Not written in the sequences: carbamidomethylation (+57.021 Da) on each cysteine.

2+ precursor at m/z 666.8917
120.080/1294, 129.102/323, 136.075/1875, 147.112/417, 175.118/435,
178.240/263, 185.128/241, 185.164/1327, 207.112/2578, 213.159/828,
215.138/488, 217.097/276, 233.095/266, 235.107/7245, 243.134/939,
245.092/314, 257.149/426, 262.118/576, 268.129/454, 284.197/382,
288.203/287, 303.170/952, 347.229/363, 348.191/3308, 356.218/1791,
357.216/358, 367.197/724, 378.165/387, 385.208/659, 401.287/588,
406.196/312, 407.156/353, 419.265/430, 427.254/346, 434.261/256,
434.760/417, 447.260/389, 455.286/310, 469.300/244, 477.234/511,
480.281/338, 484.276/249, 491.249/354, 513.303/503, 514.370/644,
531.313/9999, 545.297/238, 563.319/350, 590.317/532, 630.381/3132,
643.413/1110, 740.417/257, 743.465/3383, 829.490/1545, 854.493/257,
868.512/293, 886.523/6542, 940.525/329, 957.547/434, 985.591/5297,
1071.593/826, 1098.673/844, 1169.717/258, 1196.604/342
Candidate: YAIVE[Methyl]LVPSTVK, probability 0.45 / YAIVE[Methyl]IVPSTVK, probability 0.45
Leucine and isoleucine cannot be told apart here.
What each peak is (first sequence): 147.11 = y1 | 347.23 = y3 | 434.26 = y4 | 531.31 = y5 | 630.38 = y6 | 743.47 = y7 | 886.52 = y8 | 985.59 = y9 | 1098.67 = y10 | 1169.72 = y11 | 235.11 = b2 | 348.19 = b3 | 447.26 = b4 | 590.32 = b5 | 129.10 = y1-H2O | 513.30 = y5-H2O | 868.51 = y8-H2O | 434.76 = y8-H2O++ | 217.10 = b2-H2O | 207.11 = a2 | 419.27 = a4 | 185.13 = internal-AI | 185.16 = internal-IV-CO | 213.16 = internal-IV | 215.14 = internal-VE[Methyl]-CO | 243.13 = internal-VE[Methyl] | 257.15 = internal-E[Methyl]L | 284.20 = internal-AIV | 356.22 = internal-IVE[Methyl] | 385.21 = internal-VPST | 427.25 = internal-AIVE[Methyl] | 455.29 = internal-VE[Methyl]LV | 469.30 = internal-IVE[Methyl]L | 136.08 = Imm-Y

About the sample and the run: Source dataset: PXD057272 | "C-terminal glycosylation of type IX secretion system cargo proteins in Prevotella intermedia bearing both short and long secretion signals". The sample under study is from Prevotella intermedia ATCC 25611 = DSM 20706. The sample: strain: ATCC 25611; medium: brain-heart infusion and tryptic soy broth with hemin, vitamin K and cysteine; time: 24 h growth. Digestion enzyme: trypsin. Fragment spectra were generated by HCD and measured on Orbitrap Fusion Lumos.